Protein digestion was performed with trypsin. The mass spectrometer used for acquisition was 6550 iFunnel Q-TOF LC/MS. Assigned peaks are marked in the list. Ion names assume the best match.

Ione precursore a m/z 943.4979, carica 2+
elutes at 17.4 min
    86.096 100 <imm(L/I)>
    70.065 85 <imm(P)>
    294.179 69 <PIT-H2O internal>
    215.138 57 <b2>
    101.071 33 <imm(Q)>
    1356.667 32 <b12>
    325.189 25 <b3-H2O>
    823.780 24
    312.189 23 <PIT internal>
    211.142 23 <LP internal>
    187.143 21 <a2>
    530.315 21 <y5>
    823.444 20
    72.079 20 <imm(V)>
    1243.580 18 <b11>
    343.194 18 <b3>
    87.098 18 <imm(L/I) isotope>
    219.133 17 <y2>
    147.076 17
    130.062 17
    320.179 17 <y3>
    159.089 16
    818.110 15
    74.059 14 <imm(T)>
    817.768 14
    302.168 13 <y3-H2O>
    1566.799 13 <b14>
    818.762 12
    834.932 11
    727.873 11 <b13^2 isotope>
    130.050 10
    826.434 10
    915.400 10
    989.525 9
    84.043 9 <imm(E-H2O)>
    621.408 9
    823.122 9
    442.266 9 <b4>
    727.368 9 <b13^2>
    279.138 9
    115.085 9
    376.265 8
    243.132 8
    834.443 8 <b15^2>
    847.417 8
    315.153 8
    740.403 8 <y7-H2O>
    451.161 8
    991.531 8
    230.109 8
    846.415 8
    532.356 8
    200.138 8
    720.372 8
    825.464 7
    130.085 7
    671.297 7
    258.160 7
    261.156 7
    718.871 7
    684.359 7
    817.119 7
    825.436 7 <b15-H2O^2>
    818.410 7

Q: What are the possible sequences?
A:
1. ITQVGSLYHEDLPITLS	99%

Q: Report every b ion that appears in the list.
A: b2, b3, b4, b11, b12, b13, b14 and b15.

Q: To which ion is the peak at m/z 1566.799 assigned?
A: Peak at m/z 1566.799, assigned b14: the first 14 residues (ITQVGSLYHEDLPI), charge 1+.

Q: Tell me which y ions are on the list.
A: y2, y3 and y5.